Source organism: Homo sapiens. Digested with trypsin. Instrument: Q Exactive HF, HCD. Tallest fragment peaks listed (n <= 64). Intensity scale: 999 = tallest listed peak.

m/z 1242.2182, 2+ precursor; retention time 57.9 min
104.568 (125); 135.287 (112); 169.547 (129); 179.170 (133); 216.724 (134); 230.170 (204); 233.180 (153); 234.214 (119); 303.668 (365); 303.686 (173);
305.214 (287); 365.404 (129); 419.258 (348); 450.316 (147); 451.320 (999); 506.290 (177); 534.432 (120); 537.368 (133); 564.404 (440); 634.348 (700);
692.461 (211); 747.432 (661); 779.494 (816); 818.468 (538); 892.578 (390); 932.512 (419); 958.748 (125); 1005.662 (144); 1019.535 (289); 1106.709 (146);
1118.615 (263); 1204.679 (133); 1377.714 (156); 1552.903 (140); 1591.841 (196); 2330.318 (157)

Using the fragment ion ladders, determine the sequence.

For the precursor at m/z 1242.2182 in charge state 2+, the neutral mass is 2482.422 Da.

y series, read from the C-terminus, beginning at water plus a proton (19.018):
y1 451.320: +432.302 = K(+304.21)
y2 564.404: +113.084 = L/I
y3 692.461: +128.057 = Q
y4 779.494: +87.033 = S
y5 892.578: +113.084 = L/I
y6 1005.662: +113.084 = L/I
y7 1106.709: +101.047 = T
What is left from the last y ion to MH+: 1376.72 = unidentified residues

b ladder, read from the N-terminal end, beginning with a proton (1.007):
b1 419.258: +418.251 = N with the terminal +304.21
b2 506.290: +87.032 = S
b3 634.348: +128.058 = Q
b4 747.432: +113.084 = L/I
b5 818.468: +71.036 = A
b6 932.512: +114.044 = N
b7 1019.535: +87.023 = S
b8 1118.615: +99.080 = V
b10 1377.714: +259.099 = a gap that may be C(+57.02) + V, or M + Q (this step gives no order)
b12 1591.841: +214.127 = a gap that may be L/I + T (this step gives no order)

That gives [+304.2071]-NSQLANSV<gap 259.099>TLLSQLK[+304.2071]; these steps do not settle the rest. Read L as L or I.

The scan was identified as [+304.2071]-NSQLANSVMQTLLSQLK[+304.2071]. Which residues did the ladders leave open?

MQ accounts for the 259.099 gap (calc. 259.099).
Calculated mass 2482.407 Da; observed 2482.422 Da.

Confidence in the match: very high, 99%
Fragment assignments:
m/z 451.320: y1
m/z 564.404: y2
m/z 692.461: y3
m/z 779.494: y4
m/z 892.578: y5
m/z 1005.662: y6
m/z 1106.709: y7
m/z 419.258: b1
m/z 506.290: b2
m/z 634.348: b3
m/z 747.432: b4
m/z 818.468: b5
m/z 932.512: b6
m/z 1019.535: b7
m/z 1118.615: b8
m/z 1377.714: b10
m/z 1591.841: b12
m/z 305.214: whole tag